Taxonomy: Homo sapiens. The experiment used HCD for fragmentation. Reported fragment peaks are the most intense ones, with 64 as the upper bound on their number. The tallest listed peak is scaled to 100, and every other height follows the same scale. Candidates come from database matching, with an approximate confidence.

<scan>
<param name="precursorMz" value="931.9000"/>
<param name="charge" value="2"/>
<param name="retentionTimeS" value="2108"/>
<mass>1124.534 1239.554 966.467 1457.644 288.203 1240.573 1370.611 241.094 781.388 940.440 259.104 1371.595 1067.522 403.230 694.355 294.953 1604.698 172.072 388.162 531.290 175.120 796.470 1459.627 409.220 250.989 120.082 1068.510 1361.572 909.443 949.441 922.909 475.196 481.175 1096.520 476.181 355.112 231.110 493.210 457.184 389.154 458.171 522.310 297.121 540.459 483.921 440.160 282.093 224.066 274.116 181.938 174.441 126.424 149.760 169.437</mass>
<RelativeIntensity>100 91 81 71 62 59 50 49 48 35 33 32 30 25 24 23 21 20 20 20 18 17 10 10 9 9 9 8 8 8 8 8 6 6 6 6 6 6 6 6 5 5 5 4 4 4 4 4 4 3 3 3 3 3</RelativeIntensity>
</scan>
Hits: {"NGSFSMDGTGQSYQDLR": 0.99}
Modifications: none | Formula: C76H115N23O30S | Explained intensity: 74% | Protein's organism: Homo sapiens | Precursor neutral mass: 1861.785 Da | Residues whose order the peaks leave open: N1-G2
Peaks accounted for:
mz,ion
120.082,imm F
172.072,b2
175.120,y1
231.110,a3
241.094,b3-H2O
259.104,b3
288.203,y2
388.162,b4-H2O
403.230,y3
475.196,b5-H2O
476.181,b5-NH3
481.175,internal FSMD
493.210,b5
531.290,y4
694.355,y5
781.388,y6
909.443,y7
922.909,p-H2O^2
949.441,y8-NH3
966.467,y8
1067.522,y9
1124.534,y10
1239.554,y11
1370.611,y12
1457.644,y13
1604.698,y14